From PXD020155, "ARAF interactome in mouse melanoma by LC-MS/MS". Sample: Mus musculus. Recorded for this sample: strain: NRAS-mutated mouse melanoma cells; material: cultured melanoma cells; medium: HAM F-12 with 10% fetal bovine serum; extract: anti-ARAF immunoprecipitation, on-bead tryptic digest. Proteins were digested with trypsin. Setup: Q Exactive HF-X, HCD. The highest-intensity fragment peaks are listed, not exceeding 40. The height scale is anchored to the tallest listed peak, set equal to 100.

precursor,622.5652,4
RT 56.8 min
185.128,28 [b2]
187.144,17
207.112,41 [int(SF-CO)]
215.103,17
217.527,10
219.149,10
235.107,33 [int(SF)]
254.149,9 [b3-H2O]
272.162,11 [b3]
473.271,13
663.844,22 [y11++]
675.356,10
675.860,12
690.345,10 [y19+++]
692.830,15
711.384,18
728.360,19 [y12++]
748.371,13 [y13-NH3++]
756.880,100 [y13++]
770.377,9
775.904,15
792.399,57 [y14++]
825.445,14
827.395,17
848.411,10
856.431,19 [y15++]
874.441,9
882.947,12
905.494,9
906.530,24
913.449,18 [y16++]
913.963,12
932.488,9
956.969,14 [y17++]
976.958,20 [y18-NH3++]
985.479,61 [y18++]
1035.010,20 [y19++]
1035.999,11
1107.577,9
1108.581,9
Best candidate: AISFVGSNQAGEYIFERGSRNGK
Match confidence: high, 99%
Precursor error: +0.6 ppm
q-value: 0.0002
From protein: Methylmalonate-semialdehyde/malonate-semialdehyde dehydrogenase [acylating], mitochondrial (Aldh6a1, Q9EQ20)
Protein positions: 256-278
Species: Mus musculus
Observed mass: 2486.232 Da
Residues the ladder does not order: A1-I2, Y13-K23